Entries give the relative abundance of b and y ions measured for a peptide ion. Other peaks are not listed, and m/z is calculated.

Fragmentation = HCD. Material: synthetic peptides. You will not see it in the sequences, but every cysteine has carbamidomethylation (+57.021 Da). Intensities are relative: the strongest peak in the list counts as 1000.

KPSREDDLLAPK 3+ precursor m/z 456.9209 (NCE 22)
```
<147.113, 23> (y1)
<214.647, 2> (y4(2+))
<226.155, 48> (b2)
<235.148, 3> (b4(2+))
<244.166, 130> (y2)
<299.669, 5> (b5(2+))
<315.203, 24> (y3)
<357.182, 38> (b6(2+))
<414.696, 49> (b7(2+))
<428.287, 13> (y4)
<471.238, 27> (b8(2+))
<527.780, 53> (b9(2+))
<528.788, 8> (y9(2+))
<541.371, 29> (y5)
<563.299, 231> (b10(2+))
<572.304, 53> (y10(2+))
<611.825, 31> (b11(2+))
<620.830, 1000> (y11(2+))
<656.398, 21> (y6)
<771.425, 3> (y7)
<900.467, 4> (y8)
<941.469, 2> (b8)
<1125.590, 3> (b10)
```

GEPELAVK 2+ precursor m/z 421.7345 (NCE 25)
```
<147.113, 33> (y1)
<187.071, 190> (b2)
<246.181, 12> (y2)
<317.218, 22> (y3)
<328.703, 1000> (y6(2+))
<430.302, 57> (y4)
<559.345, 47> (y5)
<597.288, 1> (b6)
<656.398, 618> (y6)
```

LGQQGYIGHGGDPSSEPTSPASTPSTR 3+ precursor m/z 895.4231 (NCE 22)
```
<171.113, 49> (b2)
<175.119, 33> (y1)
<299.171, 88> (b3)
<408.714, 141> (y8(2+))
<427.230, 90> (b4)
<452.230, 62> (y9(2+))
<460.251, 173> (y4)
<551.280, 1000> (y11(2+))
<561.299, 68> (y5)
<592.278, 74> (b12(2+))
<615.802, 46> (y12(2+))
<647.315, 41> (b6)
<648.331, 76> (y6)
<684.321, 74> (b14(2+))
<727.837, 51> (b15(2+))
<751.360, 356> (y15(2+))
<760.399, 72> (b7)
<792.358, 534> (b16(2+))
<816.421, 776> (y8)
<817.420, 265> (b8)
<837.384, 39> (y17(2+))
<840.884, 92> (b17(2+))
<865.895, 56> (y18(2+))
<891.408, 165> (b18(2+))
<903.453, 208> (y9)
<934.924, 208> (b19(2+))
<962.935, 131> (y20(2+))
<1004.501, 130> (y10)
<1019.477, 121> (y21(2+))
<1101.553, 717> (y11)
<1113.009, 46> (b23(2+))
<1129.520, 151> (y23(2+))
<1183.549, 217> (b12)
<1193.549, 79> (y24(2+))
<1230.596, 67> (y12)
<1317.628, 51> (y13)
<1454.666, 49> (b15)
<1583.708, 234> (b16)
```

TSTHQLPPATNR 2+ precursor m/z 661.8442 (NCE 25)
```
<175.119, 22> (y1)
<390.210, 24> (y3)
<427.194, 123> (b4)
<517.281, 183> (y9(2+))
<555.252, 249> (b5)
<558.299, 21> (y5)
<567.804, 147> (y10(2+))
<655.352, 1000> (y6)
<668.336, 654> (b6)
<768.436, 252> (y7)
<896.495, 144> (y8)
<1033.554, 18> (y9)
```

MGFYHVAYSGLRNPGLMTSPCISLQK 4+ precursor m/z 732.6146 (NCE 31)
```
<147.113, 79> (y1)
<189.069, 31> (b2)
<275.171, 60> (y2)
<336.138, 79> (b3)
<374.705, 21> (y6(2+))
<388.255, 62> (y3)
<423.231, 906> (y7(2+))
<466.747, 130> (y8(2+))
<475.287, 239> (y4)
<499.575, 23> (b13(3+))
<550.933, 77> (b15(3+))
<588.372, 133> (y5)
<636.260, 167> (b5)
<665.990, 50> (b18(3+))
<691.837, 31> (b12(2+))
<716.370, 16> (y13(2+))
<727.352, 28> (b20(3+))
<735.328, 208> (b6)
<748.402, 207> (y6)
<748.859, 173> (b13(2+))
<797.385, 17> (b14(2+))
<806.365, 113> (b7)
<810.419, 23> (y22(3+))
<818.390, 16> (b22(3+))
<825.896, 729> (b15(2+))
<845.455, 1000> (y7)
<851.442, 19> (y15(2+))
<882.438, 817> (b16(2+))
<932.487, 227> (y8)
<947.958, 206> (b17(2+))
<969.429, 52> (b8)
<980.011, 27> (y18(2+))
<998.482, 62> (b18(2+))
<1033.535, 247> (y9)
<1041.998, 36> (b19(2+))
<1097.061, 23> (y20(2+))
<1164.575, 40> (y10)
<1496.710, 18> (b13)
```

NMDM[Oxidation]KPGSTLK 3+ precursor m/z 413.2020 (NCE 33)
```
<147.113, 383> (y1)
<246.091, 30> (b2)
<260.197, 103> (y2)
<301.679, 103> (y6(2+))
<361.118, 14> (b3)
<361.245, 50> (y3)
<365.727, 66> (y7(2+))
<439.244, 181> (y8(2+))
<448.277, 44> (y4)
<496.758, 118> (y9(2+))
<505.298, 144> (y5)
<562.278, 28> (y10(2+))
<602.351, 1000> (y6)
<730.446, 134> (y7)
<733.301, 17> (b6)
```

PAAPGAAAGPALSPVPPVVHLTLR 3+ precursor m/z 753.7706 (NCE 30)
```
<169.097, 92> (b2)
<175.119, 18> (y1)
<240.134, 125> (b3)
<288.203, 3> (y2)
<320.200, 6> (y5(2+))
<337.187, 9> (b4)
<369.735, 8> (y6(2+))
<389.251, 10> (y3)
<394.208, 89> (b5)
<419.269, 5> (y7(2+))
<465.246, 57> (b6)
<467.795, 91> (y8(2+))
<502.335, 13> (y4)
<516.322, 1000> (y9(2+))
<536.283, 54> (b7)
<565.856, 3> (y10(2+))
<607.320, 58> (b8)
<614.382, 17> (y11(2+))
<639.394, 33> (y5)
<657.898, 17> (y12(2+))
<664.341, 85> (b9)
<738.462, 19> (y6)
<761.394, 4> (b10)
<798.485, 10> (y15(2+))
<826.996, 12> (y16(2+))
<832.431, 92> (b11)
<837.531, 11> (y7)
<862.515, 5> (y17(2+))
<934.583, 93> (y8)
<945.515, 51> (b12)
<1010.589, 43> (y21(2+))
<1031.636, 339> (y9)
<1130.704, 15> (y10)
<1227.757, 110> (y11)
<1314.789, 41> (y12)
<1427.873, 8> (y13)
<1595.963, 4> (y15)
```

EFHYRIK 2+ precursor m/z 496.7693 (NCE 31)
```
<147.113, 215> (y1)
<260.197, 73> (y2)
<358.714, 1000> (y5(2+))
<414.177, 195> (b3)
<416.298, 169> (y3)
<423.716, 137> (b6(2+))
<432.248, 230> (y6(2+))
<579.361, 682> (y4)
<716.420, 365> (y5)
<846.426, 63> (b6)
```

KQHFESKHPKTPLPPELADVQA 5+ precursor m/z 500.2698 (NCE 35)
```
<197.614, 33> (b3(2+))
<218.114, 320> (y2)
<253.126, 35> (b6(3+))
<257.161, 223> (b2)
<317.182, 136> (y3)
<335.669, 106> (b5(2+))
<394.220, 370> (b3)
<443.233, 147> (b7(2+))
<450.242, 104> (b11(3+))
<482.593, 301> (b12(3+))
<511.762, 344> (b8(2+))
<520.288, 669> (b13(3+))
<538.295, 78> (y15(3+))
<541.288, 139> (b4)
<552.639, 679> (b14(3+))
<560.288, 102> (b9(2+))
<584.990, 309> (b15(3+))
<628.004, 1000> (b16(3+))
<665.699, 697> (b17(3+))
<670.331, 179> (b5)
<674.860, 116> (b11(2+))
<689.378, 311> (b18(3+))
<723.386, 142> (b12(2+))
<727.720, 341> (b19(3+))
<757.363, 104> (b6)
<779.928, 840> (b13(2+))
<828.454, 129> (b14(2+))
<842.425, 97> (y8)
<885.458, 217> (b7)
<941.502, 351> (b16(2+))
```

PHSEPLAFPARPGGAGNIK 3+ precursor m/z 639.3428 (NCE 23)
```
<147.113, 52> (y1)
<235.119, 695> (b2)
<260.197, 53> (y2)
<322.151, 56> (b3)
<451.194, 183> (b4)
<519.296, 42> (y11(2+))
<592.830, 36> (y12(2+))
<602.317, 32> (b11(2+))
<661.330, 10> (b6)
<713.394, 33> (y8)
<732.367, 38> (b7)
<733.417, 566> (y15(2+))
<771.894, 10> (b16(2+))
<797.939, 127> (y16(2+))
<828.916, 62> (b17(2+))
<841.455, 1000> (y17(2+))
<879.436, 14> (b8)
<885.458, 82> (b18(2+))
<909.984, 39> (y18(2+))
<1037.585, 48> (y11)
<1184.653, 13> (y12)
```